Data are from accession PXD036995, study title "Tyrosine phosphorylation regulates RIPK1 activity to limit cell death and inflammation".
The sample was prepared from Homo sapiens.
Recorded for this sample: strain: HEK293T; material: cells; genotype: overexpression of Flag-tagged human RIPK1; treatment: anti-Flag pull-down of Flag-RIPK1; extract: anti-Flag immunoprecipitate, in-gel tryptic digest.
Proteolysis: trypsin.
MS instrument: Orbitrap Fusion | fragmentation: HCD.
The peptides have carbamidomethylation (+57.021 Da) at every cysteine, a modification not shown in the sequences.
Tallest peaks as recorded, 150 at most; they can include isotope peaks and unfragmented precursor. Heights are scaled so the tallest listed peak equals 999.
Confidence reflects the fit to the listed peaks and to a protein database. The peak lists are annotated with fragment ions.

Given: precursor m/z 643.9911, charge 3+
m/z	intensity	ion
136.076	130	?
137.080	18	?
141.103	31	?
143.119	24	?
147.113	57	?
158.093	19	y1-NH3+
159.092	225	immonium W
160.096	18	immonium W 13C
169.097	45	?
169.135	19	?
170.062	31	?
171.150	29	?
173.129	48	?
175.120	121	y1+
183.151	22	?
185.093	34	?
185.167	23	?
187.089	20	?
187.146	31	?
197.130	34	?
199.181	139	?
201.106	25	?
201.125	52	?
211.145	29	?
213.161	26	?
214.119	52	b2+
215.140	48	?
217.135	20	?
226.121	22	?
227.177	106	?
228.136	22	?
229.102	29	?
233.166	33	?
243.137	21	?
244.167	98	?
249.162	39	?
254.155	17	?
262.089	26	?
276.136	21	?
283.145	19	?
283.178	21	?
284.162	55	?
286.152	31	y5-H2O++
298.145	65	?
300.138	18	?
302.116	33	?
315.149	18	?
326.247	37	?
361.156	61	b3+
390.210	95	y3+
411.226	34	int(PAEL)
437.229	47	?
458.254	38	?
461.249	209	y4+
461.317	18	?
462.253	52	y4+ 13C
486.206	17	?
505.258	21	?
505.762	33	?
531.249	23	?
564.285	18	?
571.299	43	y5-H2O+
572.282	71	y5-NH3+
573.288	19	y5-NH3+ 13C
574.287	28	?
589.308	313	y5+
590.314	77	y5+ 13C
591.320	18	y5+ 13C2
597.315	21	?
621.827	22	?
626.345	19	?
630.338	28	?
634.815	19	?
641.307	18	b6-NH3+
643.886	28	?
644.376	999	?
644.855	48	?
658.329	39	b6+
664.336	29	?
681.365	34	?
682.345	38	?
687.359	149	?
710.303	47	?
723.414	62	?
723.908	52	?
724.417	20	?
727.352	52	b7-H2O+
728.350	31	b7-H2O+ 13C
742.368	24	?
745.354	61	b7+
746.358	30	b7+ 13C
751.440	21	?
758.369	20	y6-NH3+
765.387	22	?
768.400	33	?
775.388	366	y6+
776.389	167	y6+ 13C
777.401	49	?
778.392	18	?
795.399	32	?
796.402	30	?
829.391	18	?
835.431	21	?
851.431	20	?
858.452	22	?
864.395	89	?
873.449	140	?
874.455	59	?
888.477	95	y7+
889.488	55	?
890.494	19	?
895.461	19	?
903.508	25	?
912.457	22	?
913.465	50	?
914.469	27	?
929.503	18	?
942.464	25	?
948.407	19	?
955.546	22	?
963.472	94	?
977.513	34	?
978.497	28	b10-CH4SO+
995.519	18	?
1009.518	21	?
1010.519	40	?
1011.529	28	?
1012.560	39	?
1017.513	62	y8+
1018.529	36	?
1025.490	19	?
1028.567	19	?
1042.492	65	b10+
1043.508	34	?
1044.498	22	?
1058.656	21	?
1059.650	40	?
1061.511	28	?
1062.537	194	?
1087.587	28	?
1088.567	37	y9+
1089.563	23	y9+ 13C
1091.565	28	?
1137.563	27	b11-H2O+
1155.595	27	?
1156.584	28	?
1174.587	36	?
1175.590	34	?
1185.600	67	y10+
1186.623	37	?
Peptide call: VNM(ox)PSLSPAELWQATNR, high, 99%
Modifications: oxidation on M3
Share of listed intensity explained: 33%
Backbone bonds with an ion: 12 of 16
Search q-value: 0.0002
Protein match: Probable proline--tRNA ligase, mitochondrial (PARS2, Q7L3T8)
Taxon: Homo sapiens
Precursor neutral mass: 1928.951 Da
Order not shown by the fragments: V1-N2, P4-L6, T15-N16